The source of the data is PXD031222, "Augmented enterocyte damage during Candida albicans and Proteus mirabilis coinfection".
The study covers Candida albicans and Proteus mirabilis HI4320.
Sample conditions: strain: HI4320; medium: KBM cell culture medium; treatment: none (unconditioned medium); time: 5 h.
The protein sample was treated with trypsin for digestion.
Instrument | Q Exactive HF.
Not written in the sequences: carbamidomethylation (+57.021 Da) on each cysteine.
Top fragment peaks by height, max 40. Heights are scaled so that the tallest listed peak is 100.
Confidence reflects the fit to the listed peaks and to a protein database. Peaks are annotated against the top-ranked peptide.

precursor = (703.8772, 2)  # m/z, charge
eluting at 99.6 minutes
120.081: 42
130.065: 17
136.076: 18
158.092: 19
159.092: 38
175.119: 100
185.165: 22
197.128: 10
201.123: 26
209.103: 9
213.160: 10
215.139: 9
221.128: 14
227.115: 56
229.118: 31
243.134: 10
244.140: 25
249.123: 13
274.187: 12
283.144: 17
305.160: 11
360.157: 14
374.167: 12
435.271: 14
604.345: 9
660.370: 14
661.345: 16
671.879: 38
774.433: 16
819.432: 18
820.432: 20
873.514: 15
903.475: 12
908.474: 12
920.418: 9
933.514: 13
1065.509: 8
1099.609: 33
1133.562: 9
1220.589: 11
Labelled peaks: 175.119 y1, 435.271 y3, 660.370 y10²⁺, 244.140 b2, 158.092 y1-NH3, 305.160 y2-NH3, 873.514 y7-CH4SO, 1099.609 y9-CH4SO, 227.115 b2-NH3, 671.879 precursor-CH4SO²⁺, 120.081 imm. F
Hits:
- SRPEM[Oxidation]LIELFR (prob. 90%)
Formula: C62H103N17O18S; Theoretical neutral mass: 1405.7388 Da; Matched intensity: 46%; From protein: Transcription termination/antitermination protein NusA (nusA, B4F2B8); Residues whose order the peaks leave open: P3-E8, L9-F10
Probably co-isolated: WSTEELMQQVR (2+), giving 274.187 y2, 661.345 y5, 774.433 y6, 903.475 y7, 1133.562 y9, 1220.589 y10